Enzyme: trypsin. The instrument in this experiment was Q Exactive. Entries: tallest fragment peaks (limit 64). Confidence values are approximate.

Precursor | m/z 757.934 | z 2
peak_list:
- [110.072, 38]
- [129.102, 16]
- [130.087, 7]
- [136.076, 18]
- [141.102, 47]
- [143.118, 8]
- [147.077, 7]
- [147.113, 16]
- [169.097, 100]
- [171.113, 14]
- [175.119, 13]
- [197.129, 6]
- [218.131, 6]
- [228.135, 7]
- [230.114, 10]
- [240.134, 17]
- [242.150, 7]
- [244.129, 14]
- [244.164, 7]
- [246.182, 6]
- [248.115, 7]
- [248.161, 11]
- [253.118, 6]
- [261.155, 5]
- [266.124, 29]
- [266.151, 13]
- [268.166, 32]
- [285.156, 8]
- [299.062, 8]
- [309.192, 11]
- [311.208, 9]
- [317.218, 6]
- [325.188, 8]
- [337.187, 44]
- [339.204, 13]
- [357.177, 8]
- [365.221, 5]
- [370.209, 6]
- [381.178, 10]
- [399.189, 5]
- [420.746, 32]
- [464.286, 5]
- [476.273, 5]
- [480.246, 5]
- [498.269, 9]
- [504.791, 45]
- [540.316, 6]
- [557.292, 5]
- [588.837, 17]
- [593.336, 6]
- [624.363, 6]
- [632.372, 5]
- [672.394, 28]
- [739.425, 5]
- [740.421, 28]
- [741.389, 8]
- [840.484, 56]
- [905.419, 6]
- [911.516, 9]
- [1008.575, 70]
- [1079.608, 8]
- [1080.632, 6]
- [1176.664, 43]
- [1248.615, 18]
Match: VAPAPAPAPAPVVETK
Probability: 99%
Modifications: none; Formula: C70H115N17O20; Share of listed intensity explained: 65%; Cleavages seen: 11 of 15; Peptide ends: one end was not made by the enzyme; Order not shown by the fragments: V1-A2, P9-A10, P11-V12, V13-E14
Marked peaks: y1-H2O+ = 129.102, y1-NH3+ = 130.087, internal AP-CO = 141.102, a2+ = 143.118, y1+ = 147.113, internal AP = 169.097, b2+ = 171.113, internal PV = 197.129, internal APA = 240.134, y2+ = 248.161, internal PAP = 266.151, b3+ = 268.166, a4+ = 311.208, internal APAP = 337.187, b4+ = 339.204, internal PAPV = 365.221, y8++ = 420.746, internal PAPVV = 464.286, y4+ = 476.273, y10++ = 504.791, y12++ = 588.837, y6+ = 672.394, y8+ = 840.484, y9+ = 911.516, y10+ = 1008.575, y11+ = 1079.608, y12+ = 1176.664